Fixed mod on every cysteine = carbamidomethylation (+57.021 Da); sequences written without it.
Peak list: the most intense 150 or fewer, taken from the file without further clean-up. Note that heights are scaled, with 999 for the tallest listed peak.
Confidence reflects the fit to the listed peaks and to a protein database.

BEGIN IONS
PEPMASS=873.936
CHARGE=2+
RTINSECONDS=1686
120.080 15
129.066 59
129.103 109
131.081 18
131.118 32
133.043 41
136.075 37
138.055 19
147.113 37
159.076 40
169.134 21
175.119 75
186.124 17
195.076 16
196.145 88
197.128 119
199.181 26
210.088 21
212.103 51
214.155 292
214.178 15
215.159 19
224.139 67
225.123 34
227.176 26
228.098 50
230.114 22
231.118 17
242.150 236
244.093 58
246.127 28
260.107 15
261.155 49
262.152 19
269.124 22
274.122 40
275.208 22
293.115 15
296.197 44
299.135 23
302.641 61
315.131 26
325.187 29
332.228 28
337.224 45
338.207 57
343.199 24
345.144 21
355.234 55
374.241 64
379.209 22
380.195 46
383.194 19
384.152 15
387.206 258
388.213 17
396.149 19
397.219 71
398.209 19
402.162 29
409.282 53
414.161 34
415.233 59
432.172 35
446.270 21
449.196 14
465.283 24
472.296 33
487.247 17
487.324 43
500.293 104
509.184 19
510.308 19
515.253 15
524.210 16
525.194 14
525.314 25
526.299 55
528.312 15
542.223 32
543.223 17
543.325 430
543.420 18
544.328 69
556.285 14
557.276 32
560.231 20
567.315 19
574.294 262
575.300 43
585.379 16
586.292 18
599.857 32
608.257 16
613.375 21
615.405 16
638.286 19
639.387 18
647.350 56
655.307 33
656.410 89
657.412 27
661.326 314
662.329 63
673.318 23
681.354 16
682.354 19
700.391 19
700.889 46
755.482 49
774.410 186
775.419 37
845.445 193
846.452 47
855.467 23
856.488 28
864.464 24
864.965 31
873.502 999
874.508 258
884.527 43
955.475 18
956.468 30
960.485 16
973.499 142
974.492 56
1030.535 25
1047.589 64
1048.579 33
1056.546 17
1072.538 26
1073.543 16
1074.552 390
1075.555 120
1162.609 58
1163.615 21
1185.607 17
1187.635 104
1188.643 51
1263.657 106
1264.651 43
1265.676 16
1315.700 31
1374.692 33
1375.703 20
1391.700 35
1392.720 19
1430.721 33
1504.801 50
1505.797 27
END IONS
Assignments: 1074.552 y10 | 661.326 y6 | 574.294 y5 | 845.445 y8 | 774.410 y7 | 973.499 y9 | 1075.555 y10+i | 1187.635 y11 | 175.119 y1 | 662.329 y6+i | 1188.643 y11+i | 228.098 b3-18 | 846.452 y8+i | 575.300 y5+i | 159.076 b2 | 775.419 y7+i | 432.172 b5 | 414.161 b5-18 | 655.307 b7-18 | 1430.721 y13 | 542.223 b6-18 | 1315.700 y12 | 325.187 internal QIT-18 | 402.162 internal SADQ | 315.131 internal ADQ | 343.199 internal QIT | 673.318 b7 | 299.135 b4-18 | 560.231 b6 | 262.152 y2 | 131.081 a2 | 543.223 b6-18+i | 1056.546 y10-18 | 556.285 y5-18
Peptide call: GTSADQITQALSPTNSR
Posterior probability: 99%
Intensity explained: 29%
Protein match: Estrogen regulated protein EP45 (serpin3Emu, A0A068YBJ6)
Residues: 81-97
Another precursor seems to contribute: QILQTDYEVLPNGKK (2+), giving 147.113 y1 | 242.150 b2 | 275.208 y2 | 332.228 y3 | 355.234 b3 | 446.270 y4 | 543.325 y5 | 656.410 y6 | 755.482 y7 | 1047.589 y9 | 1162.609 y10 | 1263.657 y11 | 1504.801 y13

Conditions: Taxonomy: Echinococcus multilocularis. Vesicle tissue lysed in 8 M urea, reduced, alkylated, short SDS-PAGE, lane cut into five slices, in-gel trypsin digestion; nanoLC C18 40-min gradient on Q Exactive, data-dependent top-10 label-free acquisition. Recorded for this sample: material: metacestode vesicle tissue; method: nanoLC C18, Q Exactive, data-dependent label-free. Cleaved with trypsin. The data were collected using HCD fragmentation.